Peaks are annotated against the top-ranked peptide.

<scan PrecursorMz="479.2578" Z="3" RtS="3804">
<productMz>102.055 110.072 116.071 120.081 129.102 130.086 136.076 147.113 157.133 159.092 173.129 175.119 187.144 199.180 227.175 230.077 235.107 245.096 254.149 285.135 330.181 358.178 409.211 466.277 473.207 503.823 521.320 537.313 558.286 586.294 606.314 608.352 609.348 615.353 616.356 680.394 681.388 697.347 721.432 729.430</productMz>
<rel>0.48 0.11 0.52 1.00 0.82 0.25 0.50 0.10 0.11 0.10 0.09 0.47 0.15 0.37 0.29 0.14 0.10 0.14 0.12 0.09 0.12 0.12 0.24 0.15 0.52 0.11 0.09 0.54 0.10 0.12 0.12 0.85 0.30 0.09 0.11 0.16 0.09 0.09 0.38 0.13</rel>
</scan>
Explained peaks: 102.055 is immonium E | 129.102 is y1-18 | 130.086 is y1-17 | 136.076 is immonium Y | 147.113 is y1 | 245.096 is b2 | 330.181 is a3 | 358.178 is b3 | 466.277 is y3 | 473.207 is b4 | 537.313 is y4 | 586.294 is b5 | 608.352 is y5 | 721.432 is y6
Peptide: [+42.0106]-MALDIEIAAYRK
Estimated probability: 90%
Competing matches: none
Mods: acetylation on the N-terminus; Molecular formula: C64H106N16O19S; Monoisotopic mass: 1434.7541 Da; Mass error: -1.7 ppm; Bonds covered: 9 of 11; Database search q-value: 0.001; Neutral mass: 1434.752 Da

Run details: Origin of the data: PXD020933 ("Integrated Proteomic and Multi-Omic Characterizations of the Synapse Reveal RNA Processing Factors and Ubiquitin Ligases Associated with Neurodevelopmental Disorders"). Species in the dataset: Homo sapiens and Mus musculus. The sample: material: fetal cortex; time: third trimester; extract: postsynaptic density fraction. Proteins were proteolysed with trypsin. Mass spectrometer Q Exactive, fragmentation HCD.